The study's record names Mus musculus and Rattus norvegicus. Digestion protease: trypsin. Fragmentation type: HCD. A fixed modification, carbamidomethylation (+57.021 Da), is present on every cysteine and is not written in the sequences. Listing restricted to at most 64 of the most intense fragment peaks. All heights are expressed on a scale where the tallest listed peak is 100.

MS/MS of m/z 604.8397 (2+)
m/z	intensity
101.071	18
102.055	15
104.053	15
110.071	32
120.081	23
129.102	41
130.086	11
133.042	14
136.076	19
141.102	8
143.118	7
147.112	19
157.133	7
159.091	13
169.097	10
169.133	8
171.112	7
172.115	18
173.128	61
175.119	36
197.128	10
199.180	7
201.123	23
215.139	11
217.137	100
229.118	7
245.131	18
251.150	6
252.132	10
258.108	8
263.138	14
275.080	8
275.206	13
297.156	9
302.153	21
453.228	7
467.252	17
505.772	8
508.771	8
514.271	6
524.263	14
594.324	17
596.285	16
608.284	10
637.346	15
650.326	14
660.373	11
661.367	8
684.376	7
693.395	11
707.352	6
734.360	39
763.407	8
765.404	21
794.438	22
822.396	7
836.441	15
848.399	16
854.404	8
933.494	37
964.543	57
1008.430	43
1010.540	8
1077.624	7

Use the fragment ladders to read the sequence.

The neutral mass of the precursor (m/z 604.8397, 2+) is 1207.665 Da.

Reading from the C-terminal end, the y series starts at water plus a proton (19.018):
y1 147.112: +128.094 = K
y2 275.206: +128.094 = K
y? 594.324: +319.118 = an unread stretch
y? 693.395: +99.071 = V
y? 794.438: +101.043 = T
y? 964.543: +170.105 = tentatively A + V, or G + L/I, order unknown
y? 1077.624: +113.081 = L/I
Last y ion to MH+: 131.05 = M

b fragments, read from the N-terminus, starting with one proton (1.007):
b2 245.131: +244.124 = tentatively F + P, or L/I + M, order unknown
b3 302.153: +57.022 = G

From b 302.153, y 794.438 and the neutral mass: 113.09 = L/I

Sequence with mass gaps: MLGLTV{319.118}KK. I and L are not distinguished.

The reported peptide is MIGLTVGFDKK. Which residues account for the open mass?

319.118: GFD, 319.117 by calculation
Whole peptide: calculated 1207.663 Da, measured 1207.665.

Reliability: 0.99
Fragment ions:
217.137: a2
964.543: y9
129.102: y1-H2O
120.081: immonium F
794.438: y7
302.153: b3
147.112: y1
245.131: b2
594.324: y5
104.053: immonium M
275.206: y2
693.395: y6
130.086: y1-NH3
1077.624: y10